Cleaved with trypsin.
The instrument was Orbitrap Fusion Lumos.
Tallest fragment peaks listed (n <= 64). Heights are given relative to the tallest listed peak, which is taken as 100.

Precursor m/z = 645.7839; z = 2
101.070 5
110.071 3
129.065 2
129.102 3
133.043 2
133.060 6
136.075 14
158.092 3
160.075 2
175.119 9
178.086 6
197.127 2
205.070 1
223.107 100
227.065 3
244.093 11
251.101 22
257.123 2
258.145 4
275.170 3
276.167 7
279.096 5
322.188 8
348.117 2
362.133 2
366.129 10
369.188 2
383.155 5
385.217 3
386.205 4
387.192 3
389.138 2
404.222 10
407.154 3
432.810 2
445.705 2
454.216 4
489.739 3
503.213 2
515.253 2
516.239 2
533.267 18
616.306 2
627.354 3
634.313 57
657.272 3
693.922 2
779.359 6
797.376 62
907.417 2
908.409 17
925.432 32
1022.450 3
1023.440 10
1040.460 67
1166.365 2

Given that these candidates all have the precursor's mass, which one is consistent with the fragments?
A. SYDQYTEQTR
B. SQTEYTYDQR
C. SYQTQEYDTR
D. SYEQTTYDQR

A, peptide SYDQYTEQTR. The number of matched b and y ions is 10 for A, 1 for B, 4 for C and 3 for D.

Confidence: very strong, 99%
Assigned peaks: 175.12: y1 | 276.17: y2 | 404.22: y3 | 533.27: y4 | 634.31: y5 | 797.38: y6 | 925.43: y7 | 1040.46: y8 | 251.10: b2 | 366.13: b3 | 158.09: y1-NH3 | 387.19: y3-NH3 | 515.25: y4-H2O | 516.24: y4-NH3 | 616.31: y5-H2O | 779.36: y6-H2O | 907.42: y7-H2O | 908.41: y7-NH3 | 454.22: y7-H2O 2+ | 1022.45: y8-H2O | 1023.44: y8-NH3 | 348.12: b3-H2O | 223.11: a2 | 244.09: internal DQ | 279.10: internal YD | 407.15: internal YDQ | 101.07: Imm-Q | 136.08: Imm-Y